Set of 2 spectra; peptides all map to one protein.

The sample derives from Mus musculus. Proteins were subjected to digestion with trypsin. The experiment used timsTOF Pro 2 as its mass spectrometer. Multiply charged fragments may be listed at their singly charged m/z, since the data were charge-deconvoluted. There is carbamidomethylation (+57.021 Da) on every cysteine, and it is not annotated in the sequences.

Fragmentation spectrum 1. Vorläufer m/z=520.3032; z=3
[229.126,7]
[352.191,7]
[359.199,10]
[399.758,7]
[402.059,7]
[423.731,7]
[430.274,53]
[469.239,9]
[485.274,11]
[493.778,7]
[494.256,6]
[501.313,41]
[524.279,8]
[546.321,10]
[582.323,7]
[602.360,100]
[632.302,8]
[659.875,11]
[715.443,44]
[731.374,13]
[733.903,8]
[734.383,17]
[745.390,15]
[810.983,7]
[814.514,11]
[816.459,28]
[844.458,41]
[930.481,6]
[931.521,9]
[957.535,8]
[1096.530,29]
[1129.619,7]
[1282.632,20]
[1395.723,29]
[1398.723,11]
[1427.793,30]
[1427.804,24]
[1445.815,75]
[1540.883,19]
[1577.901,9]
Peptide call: IPDKQYVLTALAAR
Confidence: 0.99
Assigned peaks:
602.360	y6
1445.815	y13
430.274	y4
715.443	y7
844.458	b7
501.313	y5
816.459	a7
1427.804	y13-H2O
745.390	b6
731.374	int PDKQYV
814.514	y8
469.239	int PDKQ
632.302	int PDKQY
957.535	b8
229.126	y2-NH3
582.323	b5
1129.619	b10

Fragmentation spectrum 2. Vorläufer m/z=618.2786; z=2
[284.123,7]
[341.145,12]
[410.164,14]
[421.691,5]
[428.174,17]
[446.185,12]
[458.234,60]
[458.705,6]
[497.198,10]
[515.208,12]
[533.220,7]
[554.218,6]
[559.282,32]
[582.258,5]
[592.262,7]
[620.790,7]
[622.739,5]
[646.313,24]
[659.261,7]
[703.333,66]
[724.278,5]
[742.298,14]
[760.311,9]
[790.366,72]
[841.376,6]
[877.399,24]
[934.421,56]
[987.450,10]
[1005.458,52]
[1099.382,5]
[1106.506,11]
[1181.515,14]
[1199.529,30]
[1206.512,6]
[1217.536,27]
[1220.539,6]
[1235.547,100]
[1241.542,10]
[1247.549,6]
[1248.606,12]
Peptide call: ETAGSSGSTPEGR
Confidence: 0.99
Assigned peaks:
1235.547	prec
790.366	y8
703.333	y7
458.234	y4
934.421	y10
1005.458	y11
559.282	y5
646.313	y6
877.399	y9
428.174	b5-H2O
446.185	b5
341.145	b4-H2O
515.208	b6-H2O
1106.506	y12
987.450	y11-H2O
760.311	b9-H2O
533.220	b6
284.123	b3-H2O
659.261	b8-H2O
458.705	y10-H2O²⁺

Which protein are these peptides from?
Spermatogenesis-defective protein 39 homolog (Vipas39, Q8BGQ1).

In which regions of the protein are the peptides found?
ETAGSSGSTPEGR (73-85), IPDKQYVLTALAAR (362-375).

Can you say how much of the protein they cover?
5%, that is 27 of 491 residues.